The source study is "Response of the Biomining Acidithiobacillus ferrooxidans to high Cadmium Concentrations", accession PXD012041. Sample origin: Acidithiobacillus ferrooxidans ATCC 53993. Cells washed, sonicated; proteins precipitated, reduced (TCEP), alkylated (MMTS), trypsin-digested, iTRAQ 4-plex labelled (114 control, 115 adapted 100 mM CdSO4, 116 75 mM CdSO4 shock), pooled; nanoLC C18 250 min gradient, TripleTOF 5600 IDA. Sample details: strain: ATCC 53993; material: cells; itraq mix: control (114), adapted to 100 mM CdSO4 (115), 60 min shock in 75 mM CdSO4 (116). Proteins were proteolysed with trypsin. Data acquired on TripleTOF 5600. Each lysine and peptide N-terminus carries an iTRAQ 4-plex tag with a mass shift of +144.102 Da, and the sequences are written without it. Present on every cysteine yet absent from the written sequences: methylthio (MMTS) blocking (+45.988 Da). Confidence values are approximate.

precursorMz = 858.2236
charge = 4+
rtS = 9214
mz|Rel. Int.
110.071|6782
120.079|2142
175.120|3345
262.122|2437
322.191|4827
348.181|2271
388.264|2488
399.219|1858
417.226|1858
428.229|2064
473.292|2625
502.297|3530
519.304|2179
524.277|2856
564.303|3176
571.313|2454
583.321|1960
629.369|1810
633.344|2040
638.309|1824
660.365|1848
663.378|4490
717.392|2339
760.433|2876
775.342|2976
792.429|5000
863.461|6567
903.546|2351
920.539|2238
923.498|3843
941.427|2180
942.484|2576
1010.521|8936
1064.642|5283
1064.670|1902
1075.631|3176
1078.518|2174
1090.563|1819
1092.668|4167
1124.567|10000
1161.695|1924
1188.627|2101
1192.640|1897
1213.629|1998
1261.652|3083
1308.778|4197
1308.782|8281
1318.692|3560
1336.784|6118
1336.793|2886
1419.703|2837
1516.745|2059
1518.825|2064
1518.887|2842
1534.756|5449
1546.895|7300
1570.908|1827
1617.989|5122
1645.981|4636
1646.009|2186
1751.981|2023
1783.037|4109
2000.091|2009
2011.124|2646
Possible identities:
1) AFRPGKFPFPLVHIDTGHNFAEVIEFR (99%)
PTMs: only the fixed ones | Formula: C158[13C]6H241N41[15N]2O38 | Calculated mass: 3428.8390 Da | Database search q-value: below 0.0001 | Protein: Sulfate adenylyltransferase subunit 2 (DN052_11850, A0A2W1K3A6) | Organism: Acidithiobacillus ferrooxidans | Observed mass: 3428.865 Da | Stretches of unproven order: A1-K6, P8-F9, P10-L11, T16-G17, I24-E25
Annotation: 110.071 (Imm-H) | 120.079 (Imm-F) | 175.120 (y1) | 322.191 (y2) | 473.292 (b6++) | 502.297 (b3-NH3) | 564.303 (y4) | 663.378 (y5) | 792.429 (y6) | 863.461 (y7) | 942.484 (y16++) | 1010.521 (y8) | 1075.631 (b7-NH3) | 1092.668 (b7) | 1124.567 (y9) | 1261.652 (y10) | 1308.782 (a9) | 1336.784 (b9) | 1419.703 (y12) | 1516.745 (y13-H2O) | 1534.756 (y13) | 1546.895 (b11) | 1617.989 (a12) | 1645.981 (b12) | 1783.037 (b13) | 2011.124 (b15)